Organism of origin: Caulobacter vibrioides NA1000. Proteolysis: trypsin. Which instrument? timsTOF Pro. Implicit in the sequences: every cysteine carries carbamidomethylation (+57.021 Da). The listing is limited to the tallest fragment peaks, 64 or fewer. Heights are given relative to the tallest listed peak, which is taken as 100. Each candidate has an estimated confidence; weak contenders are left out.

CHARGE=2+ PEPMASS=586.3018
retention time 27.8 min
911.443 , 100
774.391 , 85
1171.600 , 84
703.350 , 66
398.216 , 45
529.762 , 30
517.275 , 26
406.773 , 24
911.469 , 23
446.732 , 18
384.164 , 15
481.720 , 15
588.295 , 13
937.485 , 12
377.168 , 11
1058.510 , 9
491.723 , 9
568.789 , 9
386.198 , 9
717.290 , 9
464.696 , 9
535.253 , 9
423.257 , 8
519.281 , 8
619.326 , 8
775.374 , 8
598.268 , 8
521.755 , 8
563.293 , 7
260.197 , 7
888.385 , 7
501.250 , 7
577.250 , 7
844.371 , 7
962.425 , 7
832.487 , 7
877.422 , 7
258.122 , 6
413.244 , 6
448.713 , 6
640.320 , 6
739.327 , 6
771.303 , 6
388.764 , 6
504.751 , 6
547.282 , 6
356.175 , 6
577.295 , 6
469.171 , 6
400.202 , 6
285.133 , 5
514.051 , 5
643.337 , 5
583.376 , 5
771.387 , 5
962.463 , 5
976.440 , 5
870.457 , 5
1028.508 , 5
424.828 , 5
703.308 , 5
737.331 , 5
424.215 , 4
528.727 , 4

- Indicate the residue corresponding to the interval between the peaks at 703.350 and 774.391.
  The two peaks differ by 71.041; this matches alanine (A), residue mass 71.037.

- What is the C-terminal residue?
  Arginine, R.

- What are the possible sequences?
  LFHAWNVER
Assignment confidence: very strong

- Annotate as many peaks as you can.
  {"517.275": "y4", "703.350": "y5", "774.391": "y6", "911.443": "y7", "1058.510": "y8", "529.762": "y8++", "398.216": "b3", "386.198": "y3-NH3", "577.295": "precursor-H2O++", "1171.600": "precursor", "258.122": "AW internal", "285.133": "FH internal"}

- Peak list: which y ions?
  y4, y5, y6, y7 and y8.